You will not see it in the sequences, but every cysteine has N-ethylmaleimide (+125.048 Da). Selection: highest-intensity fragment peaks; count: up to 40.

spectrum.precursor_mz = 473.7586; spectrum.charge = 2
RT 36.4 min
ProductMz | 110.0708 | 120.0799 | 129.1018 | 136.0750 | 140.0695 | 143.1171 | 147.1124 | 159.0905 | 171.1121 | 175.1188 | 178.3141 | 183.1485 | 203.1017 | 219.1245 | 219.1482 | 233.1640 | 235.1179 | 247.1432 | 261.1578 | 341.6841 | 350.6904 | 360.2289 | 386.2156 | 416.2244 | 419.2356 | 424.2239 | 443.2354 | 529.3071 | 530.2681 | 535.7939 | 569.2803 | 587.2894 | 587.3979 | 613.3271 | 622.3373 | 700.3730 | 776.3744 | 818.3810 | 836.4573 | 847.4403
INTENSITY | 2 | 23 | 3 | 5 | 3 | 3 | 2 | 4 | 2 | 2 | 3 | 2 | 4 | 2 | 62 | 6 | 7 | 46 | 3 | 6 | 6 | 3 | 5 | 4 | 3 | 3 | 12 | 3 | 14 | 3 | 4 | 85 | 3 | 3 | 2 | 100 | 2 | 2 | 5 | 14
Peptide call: VFLGSGPGGR [0.99]
Precursor mass error: -0.6 ppm
Bond coverage: 7 of 9
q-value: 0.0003
From protein: RHTO0S07e03070g1_1 (FGENESH: predicted gene_7.72, A0A061B724)
Protein positions: 40-49
Taxon: Rhodotorula toruloides
Precursor neutral mass: 945.503 Da
Order not fixed by the main ion series: P7-G9
Marked peaks:
ion	m/z
y1	175.1188
y4	386.2156
y5	443.2354
y6	530.2681
y7	587.2894
y8	700.3730
y8 2+	350.6904
y9	847.4403
y9 2+	424.2239
b2	247.1432
b3	360.2289
y7-H2O	569.2803
y8-H2O 2+	341.6841
a2	219.1482
internal LG-CO	143.1171
internal LG	171.1121
internal FL-CO	233.1640
internal FL	261.1578
imm F	120.0799

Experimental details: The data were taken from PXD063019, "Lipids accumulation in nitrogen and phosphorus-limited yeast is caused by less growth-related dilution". The study's record names Yarrowia lipolytica and Rhodotorula toruloides. Sample conditions: strain: IFO0880; material: cells; method: label-free data-dependent acquisition, Orbitrap Fusion Lumos. Protein digestion was performed with trypsin. Fragmentation used: HCD.